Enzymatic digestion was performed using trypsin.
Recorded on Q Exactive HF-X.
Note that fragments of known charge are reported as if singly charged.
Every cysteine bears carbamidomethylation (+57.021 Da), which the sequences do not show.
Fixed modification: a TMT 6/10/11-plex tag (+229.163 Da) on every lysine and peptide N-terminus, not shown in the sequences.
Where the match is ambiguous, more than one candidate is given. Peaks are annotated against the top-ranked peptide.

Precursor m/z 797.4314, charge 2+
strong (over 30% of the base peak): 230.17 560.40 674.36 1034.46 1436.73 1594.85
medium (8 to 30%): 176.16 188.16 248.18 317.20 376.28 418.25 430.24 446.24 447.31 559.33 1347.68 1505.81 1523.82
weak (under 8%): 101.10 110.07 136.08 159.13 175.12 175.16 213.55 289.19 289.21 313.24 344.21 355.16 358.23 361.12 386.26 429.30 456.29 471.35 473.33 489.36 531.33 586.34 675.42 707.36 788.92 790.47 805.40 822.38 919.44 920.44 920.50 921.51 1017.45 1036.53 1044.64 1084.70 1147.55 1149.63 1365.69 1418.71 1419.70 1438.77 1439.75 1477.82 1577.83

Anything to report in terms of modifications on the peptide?
None to report.

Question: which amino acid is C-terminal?
Alanine, i.e. A.

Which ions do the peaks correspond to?
* 447.31 = y2
* 560.40 = y3
* 675.42 = y4
* 920.50 = y6
* 317.20 = b1
* 446.24 = b2
* 559.33 = b3
* 674.36 = b4
* 805.40 = b5
* 919.44 = b6
* 1034.46 = b7
* 1147.55 = b8
* 429.30 = y2-H2O
* 1017.45 = b7-NH3
* 289.21 = a1
* 418.25 = a2
* 531.33 = a3
* 788.92 = precursor-NH3++
* 361.12 = int. DMN
* 230.17 = tag ion

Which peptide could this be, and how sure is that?
SEIDMNDIKA
Confidence: high, 99%